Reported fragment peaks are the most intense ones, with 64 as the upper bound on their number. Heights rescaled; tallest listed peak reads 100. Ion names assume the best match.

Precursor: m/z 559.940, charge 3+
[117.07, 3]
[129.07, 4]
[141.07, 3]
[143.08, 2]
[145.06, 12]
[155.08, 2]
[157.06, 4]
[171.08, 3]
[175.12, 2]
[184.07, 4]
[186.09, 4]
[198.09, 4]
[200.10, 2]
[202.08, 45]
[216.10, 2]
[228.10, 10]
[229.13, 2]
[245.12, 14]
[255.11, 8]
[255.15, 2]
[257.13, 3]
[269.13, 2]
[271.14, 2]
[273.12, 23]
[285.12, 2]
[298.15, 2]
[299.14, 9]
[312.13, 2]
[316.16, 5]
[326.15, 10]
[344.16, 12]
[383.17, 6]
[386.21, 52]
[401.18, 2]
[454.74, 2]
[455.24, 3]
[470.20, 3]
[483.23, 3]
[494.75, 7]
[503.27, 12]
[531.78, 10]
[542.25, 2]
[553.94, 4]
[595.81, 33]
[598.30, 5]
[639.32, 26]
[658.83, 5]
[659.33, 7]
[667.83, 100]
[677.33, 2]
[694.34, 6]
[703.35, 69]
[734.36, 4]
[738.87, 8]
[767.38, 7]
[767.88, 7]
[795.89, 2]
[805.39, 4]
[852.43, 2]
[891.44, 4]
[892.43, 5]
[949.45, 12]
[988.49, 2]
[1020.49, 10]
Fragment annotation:
175.12 → y1
386.21 → y4
598.30 → y6
454.74 → y9^2
503.27 → y10^2
531.78 → y11^2
595.81 → y13^2
639.32 → y14^2
667.83 → y15^2
703.35 → y16^2
738.87 → y17^2
767.38 → y18^2
795.89 → y19^2
145.06 → b2
202.08 → b3
273.12 → b4
344.16 → b5
401.18 → b6
255.15 → y2-17
891.44 → y9-17
988.49 → y10-17
494.75 → y10-17^2
658.83 → y15-18^2
694.34 → y16-18^2
184.07 → b3-18
255.11 → b4-18
326.15 → b5-18
383.17 → b6-18
470.20 → b7-18
117.07 → a2
245.12 → a4
316.16 → a5
553.94 → precursor-18^3
129.07 → GA internal
143.08 → AA internal
155.08 → GP internal
186.09 → GGA internal
198.09 → AGS-18 internal
200.10 → GAA internal
216.10 → AGS internal
257.13 → GGAA internal
659.33 → y15-18^2 M+1
767.88 → y18^2 M+1
ID: SGGAAGSAGGPPGRPN[+0.9840]GGPR
Confidence: very strong, 99%
Modifications: deamidation on N16
Formula: C67H108N26O25
Calculated monoisotopic mass: 1676.7979 Da
From protein: Homeobox protein Hox-B4 (HOXB4, P17483)
Organism: Homo sapiens
Precursor neutral mass: 1676.798 Da
Order not shown by the fragments: A8-G9, P12-R14, P15-N16, G17-P19

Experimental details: The origin of the sample is Homo sapiens. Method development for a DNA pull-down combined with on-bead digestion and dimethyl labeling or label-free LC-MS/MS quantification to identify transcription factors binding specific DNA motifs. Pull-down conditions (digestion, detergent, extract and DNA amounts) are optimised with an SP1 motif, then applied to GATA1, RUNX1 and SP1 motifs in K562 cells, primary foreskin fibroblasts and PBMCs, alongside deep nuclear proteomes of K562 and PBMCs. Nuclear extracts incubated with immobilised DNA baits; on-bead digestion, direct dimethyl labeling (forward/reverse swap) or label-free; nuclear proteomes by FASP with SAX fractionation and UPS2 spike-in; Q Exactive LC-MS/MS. Experimental condition: method: label-free. The peptides result from digestion with trypsin. Note that fragmentation was by HCD.